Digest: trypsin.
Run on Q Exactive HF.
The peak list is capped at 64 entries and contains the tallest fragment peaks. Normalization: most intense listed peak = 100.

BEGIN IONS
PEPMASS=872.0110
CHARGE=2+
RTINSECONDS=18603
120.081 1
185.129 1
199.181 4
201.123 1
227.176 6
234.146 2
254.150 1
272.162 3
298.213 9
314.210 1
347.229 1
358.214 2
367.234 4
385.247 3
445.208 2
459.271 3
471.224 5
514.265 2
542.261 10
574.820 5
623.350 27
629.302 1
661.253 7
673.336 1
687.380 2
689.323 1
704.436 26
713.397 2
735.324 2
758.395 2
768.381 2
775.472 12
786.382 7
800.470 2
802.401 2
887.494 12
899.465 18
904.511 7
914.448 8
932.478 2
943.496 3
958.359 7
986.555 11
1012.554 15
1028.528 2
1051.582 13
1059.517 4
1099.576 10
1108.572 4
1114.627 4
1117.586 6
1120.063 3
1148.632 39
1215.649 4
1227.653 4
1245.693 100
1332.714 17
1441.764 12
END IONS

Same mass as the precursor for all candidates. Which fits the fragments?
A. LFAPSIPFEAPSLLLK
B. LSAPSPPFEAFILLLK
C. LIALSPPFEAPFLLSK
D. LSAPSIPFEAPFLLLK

C
Matched b and y ions per candidate: 0 for A, 2 for B, 13 for C and 2 for D.

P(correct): 99%
Labelled peaks: 120.081 immonium F, 185.129 internal IA, 199.181 a2, 201.123 internal LS, 227.176 b2, 234.146 y2, 254.150 internal ALS-H2O, 272.162 internal ALS, 298.213 b3, 314.210 internal LLS, 347.229 y3, 358.214 internal PFL, 385.247 internal IALS, 445.208 internal PFEA, 471.224 internal PPFE, 542.261 internal PPFEA, 574.820 y10++, 623.350 y11++, 704.436 y6, 775.472 y7, 887.494 y8-NH3, 904.511 y8, 1051.582 y9, 1148.632 y10, 1245.693 y11, 1332.714 y12